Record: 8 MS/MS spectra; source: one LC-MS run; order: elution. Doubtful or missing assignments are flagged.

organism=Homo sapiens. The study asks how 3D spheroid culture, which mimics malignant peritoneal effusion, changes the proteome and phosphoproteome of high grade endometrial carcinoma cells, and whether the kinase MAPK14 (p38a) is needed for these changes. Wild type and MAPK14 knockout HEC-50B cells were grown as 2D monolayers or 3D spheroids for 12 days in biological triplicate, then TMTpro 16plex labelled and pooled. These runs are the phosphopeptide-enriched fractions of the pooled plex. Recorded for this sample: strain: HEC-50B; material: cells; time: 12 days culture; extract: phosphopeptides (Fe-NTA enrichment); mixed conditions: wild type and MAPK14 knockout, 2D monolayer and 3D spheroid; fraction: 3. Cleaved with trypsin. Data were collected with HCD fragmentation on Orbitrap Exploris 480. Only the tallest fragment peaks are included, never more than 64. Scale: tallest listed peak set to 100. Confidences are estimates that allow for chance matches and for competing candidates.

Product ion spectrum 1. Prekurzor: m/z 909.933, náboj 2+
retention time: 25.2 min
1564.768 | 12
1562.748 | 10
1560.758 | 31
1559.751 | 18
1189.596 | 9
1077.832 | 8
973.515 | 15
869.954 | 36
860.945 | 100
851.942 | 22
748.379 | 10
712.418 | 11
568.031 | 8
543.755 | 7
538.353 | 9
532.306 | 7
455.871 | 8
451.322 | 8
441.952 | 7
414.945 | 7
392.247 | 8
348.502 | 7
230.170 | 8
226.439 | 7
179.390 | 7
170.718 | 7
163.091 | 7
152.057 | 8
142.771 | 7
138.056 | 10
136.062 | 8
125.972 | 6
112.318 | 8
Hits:
1) [TMTpro]-SAS[Phospho]SESSSSSSK[TMTpro] [90%]
Molecular formula: C57[13C]14H122N15[15N]4O33P
Theoretical neutral mass: 1817.8541 Da
Intensity explained: 40%
Organism: Homo sapiens
Fragment ions: 392.247 b1+, 451.322 y1+, 532.306 b3-H3PO4+, 538.353 y2+, 712.418 y4+, 748.379 b5-H3PO4+, 860.945 precursor-H3PO4++, 973.515 y7+, 1189.596 y9+

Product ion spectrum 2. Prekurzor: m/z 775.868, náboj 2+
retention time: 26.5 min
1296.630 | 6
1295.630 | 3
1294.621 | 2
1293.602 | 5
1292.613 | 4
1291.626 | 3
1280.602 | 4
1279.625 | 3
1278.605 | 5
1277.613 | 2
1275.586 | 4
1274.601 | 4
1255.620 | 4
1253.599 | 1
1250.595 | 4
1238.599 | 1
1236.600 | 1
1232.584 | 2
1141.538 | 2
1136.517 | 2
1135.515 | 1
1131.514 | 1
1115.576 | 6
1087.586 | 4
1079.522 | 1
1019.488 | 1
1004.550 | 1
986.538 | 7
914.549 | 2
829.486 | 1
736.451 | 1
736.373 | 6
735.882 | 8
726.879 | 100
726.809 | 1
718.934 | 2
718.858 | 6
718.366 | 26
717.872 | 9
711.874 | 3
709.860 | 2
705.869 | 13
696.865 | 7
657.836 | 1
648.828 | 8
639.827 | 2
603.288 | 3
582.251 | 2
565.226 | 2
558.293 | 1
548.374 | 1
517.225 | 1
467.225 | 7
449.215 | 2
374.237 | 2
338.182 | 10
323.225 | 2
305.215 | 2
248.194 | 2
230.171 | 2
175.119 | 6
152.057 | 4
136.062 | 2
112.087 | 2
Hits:
1) [TMTpro]-S[Phospho]GGQVRDEYR [85%]
Molecular formula: C55[13C]7H101N18[15N]2O24P
Theoretical neutral mass: 1549.7211 Da
Intensity explained: 44%
Organism: Homo sapiens
Fragment ions: 112.087 imm. R-NH3, 175.119 y1+, 305.215 intact tag, 338.182 y2+, 449.215 y3-H2O+, 467.225 y3+, 558.293 b8-H3PO4++, 565.226 y4-NH3+, 582.251 y4+, 639.827 b9-H3PO4++, 726.879 precursor-H3PO4++, 986.538 b7-H3PO4+, 1079.522 y9+, 1115.576 b8-H3PO4+

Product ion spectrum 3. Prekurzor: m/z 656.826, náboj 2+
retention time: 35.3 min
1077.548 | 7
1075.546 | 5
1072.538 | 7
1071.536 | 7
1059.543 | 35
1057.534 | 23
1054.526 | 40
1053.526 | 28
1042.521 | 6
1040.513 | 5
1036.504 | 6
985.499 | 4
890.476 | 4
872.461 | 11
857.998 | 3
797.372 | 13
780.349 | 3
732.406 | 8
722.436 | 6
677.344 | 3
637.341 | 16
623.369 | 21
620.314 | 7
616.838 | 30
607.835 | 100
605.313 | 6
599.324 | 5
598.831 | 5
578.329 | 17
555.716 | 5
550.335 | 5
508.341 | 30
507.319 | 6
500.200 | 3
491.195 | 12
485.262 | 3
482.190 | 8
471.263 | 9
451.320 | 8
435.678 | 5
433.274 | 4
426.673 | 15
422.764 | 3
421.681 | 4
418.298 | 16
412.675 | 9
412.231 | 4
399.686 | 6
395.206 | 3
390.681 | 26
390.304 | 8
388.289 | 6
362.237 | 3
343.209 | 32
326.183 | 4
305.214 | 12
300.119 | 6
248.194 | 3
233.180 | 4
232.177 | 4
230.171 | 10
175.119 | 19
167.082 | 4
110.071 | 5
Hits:
1) [Acetyl]-ADAAAS[Phospho]PVGK[TMTpro] [30%]
Fragment ions: 300.119 b3+, 305.214 intact tag, 422.764 y6-H3PO4++, 451.320 y1+, 508.341 y2+, 607.835 precursor-H3PO4++

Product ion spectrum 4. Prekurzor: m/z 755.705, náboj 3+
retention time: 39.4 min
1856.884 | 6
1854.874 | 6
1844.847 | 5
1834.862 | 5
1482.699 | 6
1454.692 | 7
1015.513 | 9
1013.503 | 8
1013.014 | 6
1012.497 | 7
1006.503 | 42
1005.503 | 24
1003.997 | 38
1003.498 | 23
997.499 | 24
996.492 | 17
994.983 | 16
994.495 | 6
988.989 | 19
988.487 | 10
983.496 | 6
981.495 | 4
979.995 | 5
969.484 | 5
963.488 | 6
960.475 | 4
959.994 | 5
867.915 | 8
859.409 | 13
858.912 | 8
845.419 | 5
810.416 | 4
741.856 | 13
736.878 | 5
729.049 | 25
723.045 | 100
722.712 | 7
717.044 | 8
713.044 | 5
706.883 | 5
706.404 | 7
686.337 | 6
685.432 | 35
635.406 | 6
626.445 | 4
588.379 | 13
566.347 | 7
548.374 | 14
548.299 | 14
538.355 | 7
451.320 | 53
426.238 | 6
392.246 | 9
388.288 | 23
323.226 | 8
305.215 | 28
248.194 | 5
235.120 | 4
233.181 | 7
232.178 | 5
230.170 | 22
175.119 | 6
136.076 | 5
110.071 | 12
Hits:
1) [TMTpro]-SSS[Phospho]FREMENQPHK[TMTpro] [65%]
2) [TMTpro]-SS[Phospho]SFREMENQPHK[TMTpro] [30%]
Organism: Homo sapiens
Fragment ions for the first candidate: 110.071 imm. H, 305.215 intact tag, 392.246 b1+, 426.238 b5-H3PO4++, 451.320 y1+, 548.299 b3-H3PO4+, 588.379 y2+, 685.432 y3+, 723.045 precursor-H3PO4+++, 736.878 y9++, 741.856 b10-H3PO4++, 810.416 y10++, 858.912 b12-H3PO4++, 859.409 b12-H3PO4++ isotope, 1482.699 b10-H3PO4+

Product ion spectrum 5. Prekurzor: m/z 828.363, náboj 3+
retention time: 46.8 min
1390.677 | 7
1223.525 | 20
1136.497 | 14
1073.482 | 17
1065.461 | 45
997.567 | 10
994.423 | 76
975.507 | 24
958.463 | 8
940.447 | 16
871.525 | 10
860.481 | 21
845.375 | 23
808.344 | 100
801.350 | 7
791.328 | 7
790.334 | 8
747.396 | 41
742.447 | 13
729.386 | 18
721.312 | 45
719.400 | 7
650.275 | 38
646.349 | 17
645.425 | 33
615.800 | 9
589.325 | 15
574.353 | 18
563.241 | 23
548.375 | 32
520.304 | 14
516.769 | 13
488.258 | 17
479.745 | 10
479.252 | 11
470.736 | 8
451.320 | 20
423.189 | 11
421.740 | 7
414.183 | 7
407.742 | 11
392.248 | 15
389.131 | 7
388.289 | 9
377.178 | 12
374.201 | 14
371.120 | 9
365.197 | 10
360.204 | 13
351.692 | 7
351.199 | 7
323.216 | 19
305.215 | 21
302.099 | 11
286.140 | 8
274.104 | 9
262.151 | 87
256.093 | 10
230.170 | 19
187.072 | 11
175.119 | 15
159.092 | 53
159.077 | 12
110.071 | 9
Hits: no reliable match

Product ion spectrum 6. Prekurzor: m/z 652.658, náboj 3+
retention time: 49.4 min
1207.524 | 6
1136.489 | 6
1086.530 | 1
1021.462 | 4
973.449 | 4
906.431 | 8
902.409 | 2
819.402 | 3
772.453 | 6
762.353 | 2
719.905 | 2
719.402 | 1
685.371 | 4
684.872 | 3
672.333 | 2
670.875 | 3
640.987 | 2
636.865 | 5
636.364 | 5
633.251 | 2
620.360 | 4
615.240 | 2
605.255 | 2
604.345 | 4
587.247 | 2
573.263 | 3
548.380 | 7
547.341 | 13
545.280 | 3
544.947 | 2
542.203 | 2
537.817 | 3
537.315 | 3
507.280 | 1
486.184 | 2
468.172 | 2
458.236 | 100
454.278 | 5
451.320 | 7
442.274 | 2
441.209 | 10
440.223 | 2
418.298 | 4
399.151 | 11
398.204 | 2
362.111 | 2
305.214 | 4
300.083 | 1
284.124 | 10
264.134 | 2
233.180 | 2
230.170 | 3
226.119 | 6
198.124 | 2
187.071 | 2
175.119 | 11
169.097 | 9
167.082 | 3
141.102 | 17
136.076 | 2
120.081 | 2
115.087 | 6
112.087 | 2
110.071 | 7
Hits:
1) [TMTpro]-LEPQIAS[Phospho]ASEYAHR [85%]
Molecular formula: C76[13C]7H132N21[15N]2O29P
Theoretical neutral mass: 1954.9474 Da
Intensity explained: 16%
Organism: Homo sapiens
Fragment ions: 110.071 imm. H, 112.087 imm. R-NH3, 136.076 imm. Y, 175.119 y1+, 305.214 intact tag, 418.298 b1+, 547.341 b2+, 762.353 y6+, 772.453 b4+, 902.409 y8-H3PO4+, 973.449 y9-H3PO4+, 1086.530 y10-H3PO4+

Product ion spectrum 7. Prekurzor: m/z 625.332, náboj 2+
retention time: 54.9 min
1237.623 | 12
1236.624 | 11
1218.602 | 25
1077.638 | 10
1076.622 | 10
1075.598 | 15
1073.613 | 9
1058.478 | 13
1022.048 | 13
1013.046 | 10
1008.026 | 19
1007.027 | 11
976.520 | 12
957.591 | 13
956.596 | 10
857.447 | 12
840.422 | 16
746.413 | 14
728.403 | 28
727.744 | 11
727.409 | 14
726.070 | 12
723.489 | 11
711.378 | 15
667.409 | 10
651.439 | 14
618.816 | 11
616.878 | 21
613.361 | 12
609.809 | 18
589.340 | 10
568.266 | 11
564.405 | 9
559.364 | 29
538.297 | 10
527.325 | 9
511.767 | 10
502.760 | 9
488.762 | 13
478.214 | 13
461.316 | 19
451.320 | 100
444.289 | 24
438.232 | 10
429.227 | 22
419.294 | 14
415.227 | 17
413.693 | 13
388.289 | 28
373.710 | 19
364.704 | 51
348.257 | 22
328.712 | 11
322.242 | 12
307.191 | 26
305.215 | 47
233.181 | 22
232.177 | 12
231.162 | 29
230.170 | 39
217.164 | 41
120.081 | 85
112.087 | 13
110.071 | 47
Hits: none found

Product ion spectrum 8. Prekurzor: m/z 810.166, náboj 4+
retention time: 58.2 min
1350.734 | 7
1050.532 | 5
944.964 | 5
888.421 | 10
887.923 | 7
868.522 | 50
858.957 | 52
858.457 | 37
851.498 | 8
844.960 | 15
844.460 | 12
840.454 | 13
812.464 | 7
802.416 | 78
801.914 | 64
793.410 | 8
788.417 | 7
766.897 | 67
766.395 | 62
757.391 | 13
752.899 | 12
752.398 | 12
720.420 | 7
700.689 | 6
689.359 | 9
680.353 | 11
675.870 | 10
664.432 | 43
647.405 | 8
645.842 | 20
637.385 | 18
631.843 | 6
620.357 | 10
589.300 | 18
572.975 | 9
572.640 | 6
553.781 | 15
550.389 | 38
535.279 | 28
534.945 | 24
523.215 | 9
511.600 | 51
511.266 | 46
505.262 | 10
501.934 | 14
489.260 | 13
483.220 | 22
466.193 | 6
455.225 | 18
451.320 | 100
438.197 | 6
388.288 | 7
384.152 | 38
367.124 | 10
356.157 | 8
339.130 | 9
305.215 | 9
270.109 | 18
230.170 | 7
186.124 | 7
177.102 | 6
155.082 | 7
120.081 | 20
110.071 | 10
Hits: no reliable match